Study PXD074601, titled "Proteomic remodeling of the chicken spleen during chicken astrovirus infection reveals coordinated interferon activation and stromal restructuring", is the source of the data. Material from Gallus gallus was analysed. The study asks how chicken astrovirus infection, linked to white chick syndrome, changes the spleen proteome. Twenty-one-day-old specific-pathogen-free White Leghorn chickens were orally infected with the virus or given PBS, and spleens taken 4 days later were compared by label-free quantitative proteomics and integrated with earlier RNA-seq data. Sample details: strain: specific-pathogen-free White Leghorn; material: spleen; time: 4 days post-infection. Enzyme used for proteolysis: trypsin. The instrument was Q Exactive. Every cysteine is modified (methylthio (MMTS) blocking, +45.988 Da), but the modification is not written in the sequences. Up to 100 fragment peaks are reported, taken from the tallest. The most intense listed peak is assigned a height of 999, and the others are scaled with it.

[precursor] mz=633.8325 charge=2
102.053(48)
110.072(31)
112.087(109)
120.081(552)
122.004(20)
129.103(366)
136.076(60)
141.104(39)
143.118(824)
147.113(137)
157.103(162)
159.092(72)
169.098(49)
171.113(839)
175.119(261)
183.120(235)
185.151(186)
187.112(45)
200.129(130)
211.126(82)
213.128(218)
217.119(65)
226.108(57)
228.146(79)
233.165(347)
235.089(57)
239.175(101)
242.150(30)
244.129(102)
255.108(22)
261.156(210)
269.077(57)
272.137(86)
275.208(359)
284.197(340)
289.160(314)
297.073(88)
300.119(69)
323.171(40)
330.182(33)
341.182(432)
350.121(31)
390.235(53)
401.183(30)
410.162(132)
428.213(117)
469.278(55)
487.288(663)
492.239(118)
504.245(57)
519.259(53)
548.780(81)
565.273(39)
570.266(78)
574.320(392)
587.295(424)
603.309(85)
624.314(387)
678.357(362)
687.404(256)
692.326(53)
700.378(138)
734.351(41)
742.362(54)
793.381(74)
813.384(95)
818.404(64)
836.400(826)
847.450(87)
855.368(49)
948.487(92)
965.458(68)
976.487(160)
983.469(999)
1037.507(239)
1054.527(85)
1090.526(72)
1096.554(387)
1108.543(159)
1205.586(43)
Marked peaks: 147.113 (y1 +K), 275.208 (y2 +K), 390.235 (y3 +D), 487.288 (y4 +P), 574.320 (y5 +S), 687.404 (y6 +L), 836.400 (y7 +C), 983.469 (y8 +F), 492.239 (y8^2), 1096.554 (y9 +I), 548.780 (y9^2), 171.113 (b2 +AV), 284.197 (b3 +I), 129.103 (y1-18), 469.278 (y4-18), 965.458 (y8-18), 143.118 (a2), 244.129 (internal DK), 269.077 (internal FC-28), 297.073 (internal FC), 300.119 (internal SPD), 341.182 (internal PDK), 350.121 (internal CLS), 428.213 (internal SPDK), 120.081 (Imm-F)
Top hit: AVIFCLSPDKK, almost certain, 99%
Modified residues: only the fixed ones
Formula: C57H95N13O15S2
Theoretical neutral mass: 1265.6512 Da
Explained intensity: 56%
Cleavages seen: 9 of 10
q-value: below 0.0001
Protein's organism: Gallus gallus
Observed mass: 1265.650 Da
Likely co-fragmented peptide: RAPFDLFENR (2+, m/z 632.82): 175.119 (y1), 228.146 (b2), 289.160 (y2), 565.273 (y4), 587.295 (b5), 678.357 (y5), 700.378 (b6), 793.381 (y6), 847.450 (b7), 976.487 (b8), 1037.507 (y8), 1090.526 (b9), 1108.543 (y9)